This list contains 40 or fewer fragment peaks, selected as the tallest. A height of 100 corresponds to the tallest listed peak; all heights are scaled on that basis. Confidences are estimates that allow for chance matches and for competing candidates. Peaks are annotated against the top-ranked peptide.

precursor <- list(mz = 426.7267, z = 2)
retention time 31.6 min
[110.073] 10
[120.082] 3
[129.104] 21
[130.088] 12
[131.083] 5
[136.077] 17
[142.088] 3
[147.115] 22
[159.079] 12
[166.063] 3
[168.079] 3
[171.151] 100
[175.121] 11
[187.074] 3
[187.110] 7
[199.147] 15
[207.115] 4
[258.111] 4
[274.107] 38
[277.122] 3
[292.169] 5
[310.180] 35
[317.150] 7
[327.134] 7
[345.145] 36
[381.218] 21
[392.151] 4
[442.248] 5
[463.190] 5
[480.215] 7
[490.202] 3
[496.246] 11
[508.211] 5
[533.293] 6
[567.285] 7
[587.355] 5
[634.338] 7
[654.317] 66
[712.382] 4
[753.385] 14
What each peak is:
* 147.12 = y1
* 310.18 = y2
* 381.22 = y3
* 496.25 = y4
* 567.29 = y5
* 654.32 = y6
* 753.39 = y7
* 199.15 = b2
* 129.10 = y1-H2O
* 130.09 = y1-NH3
* 292.17 = y2-H2O
* 171.15 = a2
* 131.08 = internal SA-CO
* 159.08 = internal SA
* 187.07 = internal AD
* 187.11 = internal VS
* 258.11 = internal ADA
* 274.11 = internal SAD
* 345.15 = internal SADA
* 136.08 = imm. Y
Putative IDs:
1. VVSADAYK 0.99
Modified residues: none
Chemical formula: C38H61N9O13
Calculated mass: 851.4389 Da
Share of listed intensity explained: 81%
Order not fixed by the main ion series: none

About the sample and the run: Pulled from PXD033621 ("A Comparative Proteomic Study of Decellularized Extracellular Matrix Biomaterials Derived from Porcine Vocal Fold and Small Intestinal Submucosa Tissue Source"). Taxonomy: Sus scrofa. Experimental condition: material: small intestinal submucosa; treatment: decellularized (commercial). The digesting enzyme was trypsin. Measured on Orbitrap Fusion.